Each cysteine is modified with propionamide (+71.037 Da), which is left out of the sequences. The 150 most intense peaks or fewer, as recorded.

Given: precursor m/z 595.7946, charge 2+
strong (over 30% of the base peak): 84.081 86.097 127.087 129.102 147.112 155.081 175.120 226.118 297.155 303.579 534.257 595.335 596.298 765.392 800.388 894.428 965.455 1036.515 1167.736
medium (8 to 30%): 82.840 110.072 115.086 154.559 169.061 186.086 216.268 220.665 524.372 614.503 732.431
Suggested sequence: GPAAENAEYLR [high]
PTMs: none
Molecular formula: C51H79N15O18
Precursor mass error: +1.6 ppm
Bond coverage: 5 of 10
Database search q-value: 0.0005
Species: Bos taurus
Assignments: [(86.10, "immonium L/I"), (127.09, "a2"), (155.08, "b2"), (175.12, "y1"), (186.09, "int(NA)"), (226.12, "b3"), (297.16, "b4"), (765.39, "y6"), (894.43, "y7"), (965.46, "y8"), (1036.52, "y9")]

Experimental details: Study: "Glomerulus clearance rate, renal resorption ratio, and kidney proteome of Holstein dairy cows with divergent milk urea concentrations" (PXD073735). Sample: Bos taurus. Conditions of this sample: strain: German Holstein; material: kidney cortex and medulla; medium: total mixed ration, 15% crude protein. Digestion: trypsin. The experiment used Q Exactive HF as its mass spectrometer.